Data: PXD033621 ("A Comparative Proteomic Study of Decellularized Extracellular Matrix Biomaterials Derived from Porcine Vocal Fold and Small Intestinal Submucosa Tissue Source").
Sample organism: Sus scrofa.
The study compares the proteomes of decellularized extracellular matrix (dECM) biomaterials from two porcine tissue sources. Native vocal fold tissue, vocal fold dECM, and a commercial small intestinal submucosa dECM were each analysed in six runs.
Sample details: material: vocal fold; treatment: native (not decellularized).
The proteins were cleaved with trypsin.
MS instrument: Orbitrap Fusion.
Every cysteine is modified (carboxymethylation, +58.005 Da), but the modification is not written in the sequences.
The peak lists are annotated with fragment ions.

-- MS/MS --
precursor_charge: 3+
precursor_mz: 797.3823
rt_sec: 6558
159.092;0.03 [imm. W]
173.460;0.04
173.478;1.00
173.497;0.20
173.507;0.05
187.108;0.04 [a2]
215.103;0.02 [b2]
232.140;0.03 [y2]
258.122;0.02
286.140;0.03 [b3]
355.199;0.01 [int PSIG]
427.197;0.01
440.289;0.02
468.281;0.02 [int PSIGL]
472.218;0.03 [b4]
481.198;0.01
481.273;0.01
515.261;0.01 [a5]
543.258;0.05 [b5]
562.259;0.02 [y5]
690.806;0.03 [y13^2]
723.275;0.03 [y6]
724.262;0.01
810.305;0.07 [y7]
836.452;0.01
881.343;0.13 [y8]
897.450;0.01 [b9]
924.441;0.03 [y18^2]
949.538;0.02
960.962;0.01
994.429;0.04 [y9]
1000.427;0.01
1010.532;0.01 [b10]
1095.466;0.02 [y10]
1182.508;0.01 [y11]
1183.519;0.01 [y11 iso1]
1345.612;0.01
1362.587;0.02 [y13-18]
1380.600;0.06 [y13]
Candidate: DVAWAPSIGLPTSTIASCSQDGR
Certainty: 99%
Modified residues: only the fixed ones | Formula: C101H160N28O37S | Share of listed intensity explained: 35% | Backbone bonds with an ion: 14 of 22 | Measured neutral mass: 2389.125 Da